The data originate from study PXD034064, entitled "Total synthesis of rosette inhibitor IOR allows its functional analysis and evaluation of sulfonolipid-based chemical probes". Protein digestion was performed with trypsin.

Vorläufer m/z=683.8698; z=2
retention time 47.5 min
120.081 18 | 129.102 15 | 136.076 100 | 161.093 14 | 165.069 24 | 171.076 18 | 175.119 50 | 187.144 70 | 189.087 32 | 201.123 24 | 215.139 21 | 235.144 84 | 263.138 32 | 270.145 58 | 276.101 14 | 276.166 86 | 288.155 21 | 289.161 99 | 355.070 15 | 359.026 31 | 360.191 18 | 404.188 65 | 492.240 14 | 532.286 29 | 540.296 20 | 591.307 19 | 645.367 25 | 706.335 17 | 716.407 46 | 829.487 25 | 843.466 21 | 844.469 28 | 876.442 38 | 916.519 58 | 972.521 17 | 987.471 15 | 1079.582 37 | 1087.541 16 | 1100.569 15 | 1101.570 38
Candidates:
#1 TSVYSLALKN(+0.98)GGR [99%]
PTMs: deamidation on N10 | Precursor mass error: -0.1 ppm | Matched intensity: 60% | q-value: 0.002 | Protein: Aminopeptidase (PTSG_02947, F2U3T3) | Residues: 707-719 | Species: Salpingoeca rosetta | Neutral mass: 1365.725 Da | Residues whose order the peaks leave open: T1-S2
What each peak is: {"136.076": "immonium Y", "289.161": "y3", "235.144": "internal VY-CO", "404.188": "y4", "270.145": "b3-H2O", "916.519": "y9", "175.119": "y1", "716.407": "y7", "1079.582": "y10", "263.138": "internal VY", "189.087": "b2", "532.286": "y5", "829.487": "y8", "645.367": "y6", "201.123": "internal SL", "288.155": "b3", "540.296": "y10^2", "171.076": "b2-H2O", "161.093": "a2"}